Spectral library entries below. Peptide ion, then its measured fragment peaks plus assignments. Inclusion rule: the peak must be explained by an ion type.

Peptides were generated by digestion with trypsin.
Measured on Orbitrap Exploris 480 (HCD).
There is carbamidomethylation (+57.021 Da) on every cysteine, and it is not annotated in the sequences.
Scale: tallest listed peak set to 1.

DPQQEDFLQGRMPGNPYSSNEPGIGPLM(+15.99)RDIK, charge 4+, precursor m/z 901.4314
120.081 0.099 [Imm-F]
129.102 0.195 [y1-H2O]
130.086 0.137 [y1-NH3]
147.113 0.392 [y1]
155.081 0.208 [int PG]
185.092 0.801 [a2]
195.076 0.209 [b2-H2O]
213.087 0.365 [b2]
226.119 0.247 [int PQ]
244.092 0.081 [int NE]
257.125 0.114 [int QQ]
260.197 0.868 [y2]
269.124 0.155 [int PGN]
323.135 0.195 [b3-H2O]
341.145 0.390 [b3]
348.155 0.098 [int PYS]
354.176 0.113 [int PQQ]
418.156 0.081 [int SSNE]
469.203 0.306 [b4]
473.262 0.207 [y8++]
574.843 0.309 [y11-CH4SO++]
597.836 0.077 [y11-H2O++]
598.246 0.283 [b5]
606.842 1.000 [y11++]
657.808 0.095 [b11++]
678.274 0.190 [int PYSSNE]
713.276 0.098 [b6]
771.903 0.081 [y14++]
815.418 0.144 [y15++]
824.495 0.125 [y7-CH4SO]
834.747 0.166 [y23+++]
857.384 0.216 [b15++]
860.342 0.171 [b7]
877.431 0.223 [y24+++]
881.518 0.325 [y8-CH4SO]
888.502 0.248 [y7]
915.130 0.094 [y25+++]
915.461 0.275 [y25+++ M+1]
945.520 0.661 [y8]
964.149 0.128 [y26+++]
973.424 0.134 [b8]
1002.489 0.350 [y18++]
1045.508 0.256 [y28+++]
1045.840 0.546 [y28+++ M+1]
1058.602 0.091 [y9]
1079.534 0.160 [y20++]
1088.191 0.191 [y29+++]
1088.524 0.447 [y29+++ M+1]
1101.480 0.099 [b9]
1115.630 0.161 [y10]
1148.678 0.520 [y11-CH4SO]
1212.677 0.986 [y11]
1445.641 0.122 [b12]
1629.825 0.100 [y15]
1713.763 0.087 [b15]
Estimated probability: 99%

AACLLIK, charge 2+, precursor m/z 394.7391
129.102 0.228 [y1-H2O]
130.086 0.292 [y1-NH3]
133.043 0.491 [Imm-C(cam)]
143.082 0.572 [b2]
147.113 0.596 [y1]
199.180 0.150 [int LL-CO]
204.080 0.046 [int AC-CO]
227.175 0.171 [int LL]
232.075 0.152 [int AC]
242.186 0.052 [y2-H2O]
246.127 0.335 [int CL-CO]
260.197 0.456 [y2]
274.122 0.646 [int CL]
303.112 0.215 [b3]
315.189 0.019 [y5-NH3++]
323.701 0.131 [y5++]
340.259 0.022 [int LLI]
345.159 0.353 [int ACL]
373.281 0.394 [y3]
387.206 0.822 [int CLL]
416.196 0.076 [b4]
458.243 0.197 [int ACLL]
486.365 0.368 [y4]
500.290 0.083 [int CLLI]
529.280 0.031 [b5]
629.370 0.051 [y5-NH3]
646.396 1.000 [y5]
717.433 0.562 [y6]
Estimated probability: 99%

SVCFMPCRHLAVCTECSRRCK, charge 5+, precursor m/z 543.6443
120.081 0.226 [Imm-F]
129.102 0.036 [y1-H2O]
133.043 0.180 [Imm-C(cam)]
147.113 0.048 [y1]
157.133 0.110 [int LA-CO]
159.113 1.000 [a2]
169.097 0.026 [b2-H2O]
185.128 0.111 [int LA]
187.107 0.169 [b2]
280.111 0.314 [int CF-CO]
308.106 0.211 [int CF]
310.176 0.020 [y4++]
347.138 0.020 [b3]
414.192 0.019 [int PCR]
433.708 0.051 [y6++]
439.146 0.047 [int CFM]
498.233 0.020 [y7++]
548.754 0.048 [y8++]
620.258 0.025 [y9-NH3++]
628.773 0.286 [y9++]
664.975 0.036 [y15+++]
678.302 0.107 [y10++]
697.326 0.604 [y16+++]
705.309 0.028 [y11-NH3++]
713.822 0.178 [y11++]
741.006 0.347 [y17+++]
770.365 0.039 [y12++]
790.029 0.130 [y18+++]
838.895 0.027 [y13++]
843.371 0.026 [y19+++]
Estimated probability: 99%